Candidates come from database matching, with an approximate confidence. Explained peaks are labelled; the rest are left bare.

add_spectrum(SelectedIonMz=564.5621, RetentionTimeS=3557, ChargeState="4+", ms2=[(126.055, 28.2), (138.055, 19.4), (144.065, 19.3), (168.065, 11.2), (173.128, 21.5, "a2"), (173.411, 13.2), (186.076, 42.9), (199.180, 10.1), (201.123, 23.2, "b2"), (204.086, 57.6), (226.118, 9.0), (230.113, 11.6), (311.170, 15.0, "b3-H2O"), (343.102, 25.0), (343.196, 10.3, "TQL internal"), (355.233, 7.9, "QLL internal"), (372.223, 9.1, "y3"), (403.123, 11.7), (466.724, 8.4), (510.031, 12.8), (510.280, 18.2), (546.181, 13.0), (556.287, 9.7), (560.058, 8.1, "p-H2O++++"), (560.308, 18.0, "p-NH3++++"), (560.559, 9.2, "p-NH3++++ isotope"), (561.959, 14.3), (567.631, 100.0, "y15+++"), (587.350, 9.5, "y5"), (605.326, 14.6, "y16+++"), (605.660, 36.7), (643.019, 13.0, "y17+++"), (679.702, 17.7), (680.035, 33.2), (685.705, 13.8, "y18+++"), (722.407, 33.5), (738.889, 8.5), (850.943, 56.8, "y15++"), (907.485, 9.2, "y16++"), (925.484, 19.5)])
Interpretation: VTQLLPQNVHSHNSISKPQK - 90%
Modified residues: none
Elemental formula: C98H163N31O30
Calculated monoisotopic mass: 2254.2182 Da
Precursor mass error: +0.5 ppm
Intensity explained: 41%
Cleavages seen: 6 of 19
Source protein: Transcription termination factor 2 (TTF2, Q9UNY4)
Residues: 258-277
Observed mass: 2254.219 Da
Order not fixed by the main ion series: V1-T2, P6-I15, S16-K17, P18-K20

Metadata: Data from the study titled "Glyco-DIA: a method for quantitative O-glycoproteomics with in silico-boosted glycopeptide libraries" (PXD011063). The biological source of the sample is Homo sapiens. Experimental condition: material: cells; extract: tryptic digest, VVA lectin enrichment (Tn glycopeptides). The proteins underwent trypsin digestion. Fragmentation: HCD; instrument: Orbitrap Fusion.